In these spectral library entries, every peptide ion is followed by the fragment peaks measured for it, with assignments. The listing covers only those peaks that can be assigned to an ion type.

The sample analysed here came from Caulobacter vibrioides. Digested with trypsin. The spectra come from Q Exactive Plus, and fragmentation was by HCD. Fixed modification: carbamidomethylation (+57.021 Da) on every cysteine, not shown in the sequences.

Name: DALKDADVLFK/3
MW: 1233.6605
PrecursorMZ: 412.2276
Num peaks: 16
86.097 100 immonium L/I
88.040 19 a1
120.081 34 immonium F
129.102 96 y1-H2O
130.087 10 y1-NH3
147.113 31 y1
159.076 75 a2
187.071 9 b2
294.181 36 y2
407.264 23 y3
430.191 7 internal KDAD
468.265 5 y8++
506.335 6 y4
543.279 7 b5
729.342 15 b7
807.426 21 y7
Certainty: 99%

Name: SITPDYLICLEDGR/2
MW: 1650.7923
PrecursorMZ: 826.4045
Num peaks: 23
136.076 11 immonium Y
173.128 82 a2
185.092 8 internal PD-CO
201.123 93 b2
213.087 33 internal PD
232.141 46 y2
302.171 27 b3
314.135 6 internal TPD
347.166 6 y3
376.149 39 internal PDY
477.202 6 internal TPDY
489.234 24 internal PDYL
589.294 10 y5
675.824 6 y11++
676.322 8 y11++ 13C
726.351 6 y12++
749.321 73 y6
862.407 75 y7
975.487 44 y8
1138.558 28 y9
1253.586 19 y10
1350.634 100 y11
1451.691 8 y12
Certainty: 99%

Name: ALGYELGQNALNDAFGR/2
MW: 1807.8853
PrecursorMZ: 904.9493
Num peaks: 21
136.075 23 immonium Y
157.133 22 a2
185.128 25 b2
193.097 28 internal GY-CO
221.092 25 internal GY
232.140 11 y2
242.150 22 b3
350.135 17 internal GYE
379.208 10 y3
450.246 25 y4
506.260 8 a5
534.254 12 b5
679.317 28 y6
792.399 25 y7
863.444 18 y8
977.469 43 y9
1105.542 8 y10
1145.526 8 y11-NH3
1162.563 100 y11
1275.639 42 y12
1404.680 36 y13
Certainty: 99%